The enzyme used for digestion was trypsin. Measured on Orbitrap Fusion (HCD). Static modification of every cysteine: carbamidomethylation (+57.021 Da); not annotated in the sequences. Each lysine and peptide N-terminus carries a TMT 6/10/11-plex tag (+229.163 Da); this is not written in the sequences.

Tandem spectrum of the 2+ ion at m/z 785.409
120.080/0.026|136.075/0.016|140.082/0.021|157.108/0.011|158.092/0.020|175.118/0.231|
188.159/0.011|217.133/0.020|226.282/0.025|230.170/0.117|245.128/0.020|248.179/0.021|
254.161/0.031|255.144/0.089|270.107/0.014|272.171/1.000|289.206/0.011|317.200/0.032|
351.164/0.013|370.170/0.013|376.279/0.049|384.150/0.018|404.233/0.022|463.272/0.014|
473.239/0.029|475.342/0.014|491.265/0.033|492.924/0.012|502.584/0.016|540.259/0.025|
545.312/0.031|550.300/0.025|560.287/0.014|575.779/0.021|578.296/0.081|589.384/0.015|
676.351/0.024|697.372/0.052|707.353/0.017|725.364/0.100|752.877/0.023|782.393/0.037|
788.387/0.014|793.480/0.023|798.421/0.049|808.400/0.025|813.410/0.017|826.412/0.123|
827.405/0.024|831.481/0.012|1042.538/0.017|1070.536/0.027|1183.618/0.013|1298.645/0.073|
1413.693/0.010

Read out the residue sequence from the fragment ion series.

The neutral mass is 1568.803 Da for the 2+ precursor at m/z 785.409.

b ladder, starting at 1.007 for a proton, read from the N-terminus:
b1 317.200: +316.193 = S with the terminal +229.16
b2 404.233: +87.033 = S
b3 491.265: +87.032 = S
b4 578.296: +87.031 = S
b5 725.364: +147.068 = F
b6 826.412: +101.048 = T
b8 1070.536: +244.124 = a gap that may be F + P, or L/I + M (this step gives no order)
b9 1183.618: +113.082 = L/I
b10 1298.645: +115.027 = D
Remaining mass between the last b ion and MH+ - H2O: 253.16 = a gap that may be P + R (this step gives no order)

So far the sequence reads SSSSFT[244.124 Da]LD[253.16 Da], with masses in place of the unread parts. L = Leu or Ile.

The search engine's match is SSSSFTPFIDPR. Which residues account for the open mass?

244.124 = PF (calculated 244.121)
253.16 = PR (calculated 253.154)
Peptide mass: 1568.804 Da (calculated).

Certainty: confident
Annotated peaks:
| m/z | ion |
|---|---|
| 120.080 | F immonium |
| 157.108 | y1-H2O |
| 158.092 | y1-NH3 |
| 175.118 | y1 |
| 217.133 | internal PF-CO |
| 230.170 | whole tag |
| 245.128 | internal PF |
| 254.161 | y2-H2O |
| 255.144 | y2-NH3 |
| 272.171 | y2 |
| 289.206 | a1 |
| 317.200 | b1 |
| 370.170 | y3-NH3 |
| 404.233 | b2 |
| 463.272 | a3 |
| 473.239 | internal PFID |
| 491.265 | b3 |
| 550.300 | a4 |
| 560.287 | b4-H2O |
| 578.296 | b4 |
| 697.372 | a5 |
| 707.353 | b5-H2O |
| 725.364 | b5 |
| 798.421 | a6 |
| 808.400 | b6-H2O |
| 826.412 | b6 |
| 1042.538 | a8 |
| 1070.536 | b8 |
| 1183.618 | b9 |
| 1298.645 | b10 |